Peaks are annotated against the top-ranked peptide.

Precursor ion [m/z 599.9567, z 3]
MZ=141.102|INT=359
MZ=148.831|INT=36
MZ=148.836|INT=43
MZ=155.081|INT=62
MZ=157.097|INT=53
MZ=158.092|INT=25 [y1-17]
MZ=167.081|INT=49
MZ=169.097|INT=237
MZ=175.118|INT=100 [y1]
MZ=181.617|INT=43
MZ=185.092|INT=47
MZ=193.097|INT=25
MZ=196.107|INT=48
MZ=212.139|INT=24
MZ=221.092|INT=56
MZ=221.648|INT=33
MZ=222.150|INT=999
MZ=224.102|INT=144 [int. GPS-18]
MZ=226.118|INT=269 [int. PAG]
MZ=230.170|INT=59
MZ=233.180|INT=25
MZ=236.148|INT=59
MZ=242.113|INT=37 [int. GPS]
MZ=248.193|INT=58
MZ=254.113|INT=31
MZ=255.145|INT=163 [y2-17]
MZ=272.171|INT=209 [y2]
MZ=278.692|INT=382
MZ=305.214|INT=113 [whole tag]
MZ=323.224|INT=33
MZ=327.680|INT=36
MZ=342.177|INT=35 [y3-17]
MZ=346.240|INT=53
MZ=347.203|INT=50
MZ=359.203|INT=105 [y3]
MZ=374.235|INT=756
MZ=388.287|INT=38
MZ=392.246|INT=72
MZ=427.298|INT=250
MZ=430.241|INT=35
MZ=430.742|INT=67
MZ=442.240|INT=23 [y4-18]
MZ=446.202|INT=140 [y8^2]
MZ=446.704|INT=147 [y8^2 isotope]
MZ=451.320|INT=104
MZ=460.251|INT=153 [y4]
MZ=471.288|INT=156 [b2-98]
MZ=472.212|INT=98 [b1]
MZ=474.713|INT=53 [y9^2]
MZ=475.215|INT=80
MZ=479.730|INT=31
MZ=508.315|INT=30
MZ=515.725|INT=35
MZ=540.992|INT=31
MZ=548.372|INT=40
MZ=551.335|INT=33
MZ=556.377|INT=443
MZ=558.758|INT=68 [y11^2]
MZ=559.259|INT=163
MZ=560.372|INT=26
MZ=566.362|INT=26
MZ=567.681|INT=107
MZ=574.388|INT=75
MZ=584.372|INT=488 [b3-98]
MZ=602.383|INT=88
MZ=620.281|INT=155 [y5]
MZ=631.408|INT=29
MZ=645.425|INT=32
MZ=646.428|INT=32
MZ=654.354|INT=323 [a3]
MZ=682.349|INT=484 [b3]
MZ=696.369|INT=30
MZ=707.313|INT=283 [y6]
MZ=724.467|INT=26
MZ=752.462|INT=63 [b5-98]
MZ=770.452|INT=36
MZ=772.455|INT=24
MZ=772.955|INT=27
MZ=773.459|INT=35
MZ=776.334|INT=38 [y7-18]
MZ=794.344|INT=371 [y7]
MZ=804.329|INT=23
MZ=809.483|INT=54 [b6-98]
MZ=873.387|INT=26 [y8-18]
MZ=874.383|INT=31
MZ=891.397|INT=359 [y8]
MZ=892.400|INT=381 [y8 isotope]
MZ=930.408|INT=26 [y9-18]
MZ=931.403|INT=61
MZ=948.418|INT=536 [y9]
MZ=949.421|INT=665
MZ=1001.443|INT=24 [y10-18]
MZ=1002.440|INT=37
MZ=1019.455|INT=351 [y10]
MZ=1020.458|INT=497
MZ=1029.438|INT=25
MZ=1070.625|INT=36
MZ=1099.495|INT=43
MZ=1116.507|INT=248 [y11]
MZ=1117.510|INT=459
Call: (tmtpro)-S(ph)PLPAGPSSC(cam)TSPR
Match probability: 99%
Explained intensity: 45%; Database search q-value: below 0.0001; Measured neutral mass: 1796.848 Da

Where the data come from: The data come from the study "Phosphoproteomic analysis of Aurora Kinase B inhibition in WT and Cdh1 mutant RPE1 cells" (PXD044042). Derived from Homo sapiens. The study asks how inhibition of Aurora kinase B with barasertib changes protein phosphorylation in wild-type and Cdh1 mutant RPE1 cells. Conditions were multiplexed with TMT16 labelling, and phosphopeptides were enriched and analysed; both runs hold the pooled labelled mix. Recorded for this sample: strain: RPE1; material: cells; tmt mix: wild type and Cdh1 mutant, barasertib and untreated. Digestion enzyme: trypsin. The mass spectrometer used was Orbitrap Eclipse, with HCD as the fragmentation method.